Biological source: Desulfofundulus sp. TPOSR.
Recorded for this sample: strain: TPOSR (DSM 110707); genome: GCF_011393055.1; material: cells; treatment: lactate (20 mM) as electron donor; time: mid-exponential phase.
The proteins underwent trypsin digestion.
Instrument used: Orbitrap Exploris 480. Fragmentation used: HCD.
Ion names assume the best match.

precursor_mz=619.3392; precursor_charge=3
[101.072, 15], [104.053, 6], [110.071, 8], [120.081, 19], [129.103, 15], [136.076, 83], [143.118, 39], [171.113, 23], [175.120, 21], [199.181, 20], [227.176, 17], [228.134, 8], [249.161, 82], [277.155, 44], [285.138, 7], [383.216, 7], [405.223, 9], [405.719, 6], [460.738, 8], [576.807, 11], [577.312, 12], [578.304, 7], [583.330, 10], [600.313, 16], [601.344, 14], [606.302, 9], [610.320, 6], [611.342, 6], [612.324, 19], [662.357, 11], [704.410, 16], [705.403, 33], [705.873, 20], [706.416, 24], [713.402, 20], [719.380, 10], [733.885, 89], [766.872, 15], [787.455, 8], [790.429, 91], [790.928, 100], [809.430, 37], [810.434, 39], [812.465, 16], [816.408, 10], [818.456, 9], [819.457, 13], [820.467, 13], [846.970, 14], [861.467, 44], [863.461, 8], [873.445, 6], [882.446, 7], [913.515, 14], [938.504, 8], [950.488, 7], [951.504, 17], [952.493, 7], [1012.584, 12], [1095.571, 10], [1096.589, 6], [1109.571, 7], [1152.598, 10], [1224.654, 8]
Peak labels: y1 +R = 175.120; y3 +MV = 405.223; y5 +PV = 601.344; y7 +PY = 861.467; y9 +PH = 1095.571; y10 +G = 1152.598; y10++ = 576.807; y11++ +A = 612.324; y14++ +GSV = 733.885; y15++ +I = 790.429; y16++ +L = 846.970; b2 +YL = 277.155; b7 = 704.410; a2 = 249.161; internal IG-CO = 143.118; internal IG = 171.113; internal LI-CO = 199.181; internal LI = 227.176; internal VAG = 228.134; imm. M = 104.053; imm. H = 110.071; imm. Y = 136.076; y10++ iso1 = 577.312; y15++ iso1 = 790.928
Interpretation: YLIGSVAGPHPYPVMVR [very high]
PTMs: none | Chemical formula: C87H134N22O21S | Calculated mass: 1854.9815 Da | Precursor error: +7.7 ppm | Cleavages seen: 10 of 16 | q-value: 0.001 | Cleavage: one end was not made by the enzyme